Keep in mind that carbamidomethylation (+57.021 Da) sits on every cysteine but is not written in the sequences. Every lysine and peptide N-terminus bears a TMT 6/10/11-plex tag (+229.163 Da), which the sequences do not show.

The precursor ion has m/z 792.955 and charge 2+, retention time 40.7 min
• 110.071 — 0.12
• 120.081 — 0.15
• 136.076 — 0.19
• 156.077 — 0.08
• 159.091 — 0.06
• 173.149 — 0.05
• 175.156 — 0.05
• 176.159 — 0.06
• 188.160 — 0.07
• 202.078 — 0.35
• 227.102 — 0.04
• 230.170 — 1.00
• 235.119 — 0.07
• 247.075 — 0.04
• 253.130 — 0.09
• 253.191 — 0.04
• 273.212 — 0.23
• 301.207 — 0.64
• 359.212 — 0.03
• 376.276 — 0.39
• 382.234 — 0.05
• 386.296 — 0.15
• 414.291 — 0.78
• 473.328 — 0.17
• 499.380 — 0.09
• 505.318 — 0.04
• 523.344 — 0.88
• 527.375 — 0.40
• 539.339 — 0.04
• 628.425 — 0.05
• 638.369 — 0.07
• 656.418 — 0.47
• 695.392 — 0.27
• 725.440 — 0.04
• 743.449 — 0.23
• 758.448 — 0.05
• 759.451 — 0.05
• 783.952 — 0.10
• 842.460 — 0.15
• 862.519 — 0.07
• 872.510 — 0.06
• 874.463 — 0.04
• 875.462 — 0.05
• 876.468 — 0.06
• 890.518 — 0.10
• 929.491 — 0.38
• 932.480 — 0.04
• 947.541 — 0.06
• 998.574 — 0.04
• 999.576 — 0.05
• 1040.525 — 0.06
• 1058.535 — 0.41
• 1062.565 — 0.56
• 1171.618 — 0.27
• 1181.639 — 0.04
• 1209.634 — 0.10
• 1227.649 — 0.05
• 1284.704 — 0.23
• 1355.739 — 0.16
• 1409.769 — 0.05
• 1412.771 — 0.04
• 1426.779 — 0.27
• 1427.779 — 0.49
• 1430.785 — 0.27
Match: ALIESFGDFK (high, 99%)
Mods: only the fixed ones
Explained intensity: 72%
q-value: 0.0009
Peptide ends: one end was not made by the enzyme
Ions assigned: 230.17 cleaved tag, 523.34 y2, 414.29 b2, 301.21 b1, 1062.57 b8, 656.42 b4, 1058.54 y7, 527.38 b3, 376.28 y1, 929.49 y6, 1171.62 y8, 695.39 y4, 273.21 a1, 1284.70 y9, 743.45 b5, 386.30 a2, 842.46 y5, 120.08 imm(F), 890.52 b6, 1209.63 b9, 783.95 parent-H2O 2+, 499.38 a3, 638.37 y3, 862.52 a6, 872.51 b6-H2O, 1040.53 y7-H2O, 947.54 b7, 628.43 a4, 725.44 b5-H2O, 1181.64 a9

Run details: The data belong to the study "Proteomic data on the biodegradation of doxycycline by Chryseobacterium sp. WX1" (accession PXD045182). Origin (species): Chryseobacterium sp. P567. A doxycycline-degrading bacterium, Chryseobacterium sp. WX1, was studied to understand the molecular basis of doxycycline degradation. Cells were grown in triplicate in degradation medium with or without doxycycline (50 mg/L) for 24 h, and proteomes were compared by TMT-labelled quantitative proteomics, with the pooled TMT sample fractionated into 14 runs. The sample: strain: WX1; material: cells; time: 24 h; medium: doxycycline degradation medium. The proteins had been digested by trypsin. Instrument: Orbitrap Exploris 480; fragmentation: HCD.